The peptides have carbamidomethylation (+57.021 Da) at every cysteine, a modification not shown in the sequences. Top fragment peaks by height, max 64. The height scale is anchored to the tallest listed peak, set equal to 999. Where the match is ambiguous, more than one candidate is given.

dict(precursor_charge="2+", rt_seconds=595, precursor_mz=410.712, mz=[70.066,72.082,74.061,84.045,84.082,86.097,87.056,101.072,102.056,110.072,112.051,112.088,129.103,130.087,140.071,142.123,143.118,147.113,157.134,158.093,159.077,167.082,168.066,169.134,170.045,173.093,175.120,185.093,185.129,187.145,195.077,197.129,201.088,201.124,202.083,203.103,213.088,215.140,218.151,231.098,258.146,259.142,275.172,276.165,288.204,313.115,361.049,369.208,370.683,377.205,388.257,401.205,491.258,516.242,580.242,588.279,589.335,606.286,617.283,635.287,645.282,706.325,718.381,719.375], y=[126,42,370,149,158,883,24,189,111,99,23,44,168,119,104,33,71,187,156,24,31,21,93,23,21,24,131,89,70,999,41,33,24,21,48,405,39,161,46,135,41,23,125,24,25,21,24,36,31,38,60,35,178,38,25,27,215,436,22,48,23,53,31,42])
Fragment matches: 175.120: y1 | 276.165: y2 | 491.258: y4 | 606.286: y5 | 719.375: y6 | 215.140: b2 | 158.093: y1-NH3 | 259.142: y2-NH3 | 588.279: y5-H2O | 197.129: b2-H2O | 74.061: a1 | 187.145: a2 | 84.045: immonium Q-NH3 | 86.097: immonium L/I | 101.072: immonium Q | 112.088: immonium R-NH3
Potential peptides:
1) TLDSQTR (prob. 98%)
Molecular formula: C32H57N11O14
Matched intensity: 52%
Cleavages seen: 5 of 6
From protein: Large proline-rich protein BAG6 (BAG6, P46379)
Protein positions: 23-29
Protein's organism: Homo sapiens
Measured neutral mass: 819.409 Da

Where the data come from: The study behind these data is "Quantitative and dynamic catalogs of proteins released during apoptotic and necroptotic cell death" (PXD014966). The analysed material came from Homo sapiens. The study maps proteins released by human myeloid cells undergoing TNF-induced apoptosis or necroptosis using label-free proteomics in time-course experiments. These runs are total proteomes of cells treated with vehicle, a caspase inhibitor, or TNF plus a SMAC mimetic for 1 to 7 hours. The digestion used trypsin. Dissociation method: HCD.